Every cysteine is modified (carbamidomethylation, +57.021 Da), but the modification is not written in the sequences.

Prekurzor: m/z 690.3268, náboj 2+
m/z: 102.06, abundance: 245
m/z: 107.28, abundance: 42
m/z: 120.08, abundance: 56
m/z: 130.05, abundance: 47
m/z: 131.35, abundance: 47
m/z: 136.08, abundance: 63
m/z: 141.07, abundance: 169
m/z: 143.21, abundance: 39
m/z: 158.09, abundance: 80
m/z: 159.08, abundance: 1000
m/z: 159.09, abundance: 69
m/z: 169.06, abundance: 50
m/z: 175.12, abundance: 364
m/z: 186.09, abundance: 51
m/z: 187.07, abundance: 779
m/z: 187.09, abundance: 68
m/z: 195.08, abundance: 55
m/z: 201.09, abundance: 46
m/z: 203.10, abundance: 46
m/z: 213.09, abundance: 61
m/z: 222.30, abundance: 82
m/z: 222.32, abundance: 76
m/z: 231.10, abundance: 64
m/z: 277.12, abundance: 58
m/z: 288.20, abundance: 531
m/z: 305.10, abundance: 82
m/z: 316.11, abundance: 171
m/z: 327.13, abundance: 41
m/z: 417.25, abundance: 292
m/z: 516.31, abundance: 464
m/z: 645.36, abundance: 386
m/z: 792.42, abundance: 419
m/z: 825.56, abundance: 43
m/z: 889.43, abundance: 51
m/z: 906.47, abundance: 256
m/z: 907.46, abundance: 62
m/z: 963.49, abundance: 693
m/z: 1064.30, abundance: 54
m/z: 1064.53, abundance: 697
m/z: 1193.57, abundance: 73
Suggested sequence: EGEDEYAINAIR, very likely
Mods: none | Chemical formula: C58H90N16O23 | Precursor error: +1.9 ppm | Intensity explained: 51% | Bonds covered: 4 of 11 | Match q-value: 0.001 | Species: Sordaria macrospora | Precursor neutral mass: 1378.639 Da | Residues whose order the peaks leave open: E1-G2, D4-A10
Ion assignments: 159.08 [a2]; 187.07 [b2]; 1064.53 [y9]; 288.20 [y2]; 175.12 [y1]; 102.06 [a1]; 316.11 [b3]; 158.09 [y1-NH3]; 1193.57 [y10]; 136.08 [imm(Y)]; 186.09 [internal NA]; 169.06 [b2-H2O]

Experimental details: Taxonomy: Sordaria macrospora. Conditions of this sample: genotype: wild type; medium: SWG medium. Enzymatic digestion was performed using trypsin. Mass spectrometer: Q Exactive HF. Fragmentation method: HCD.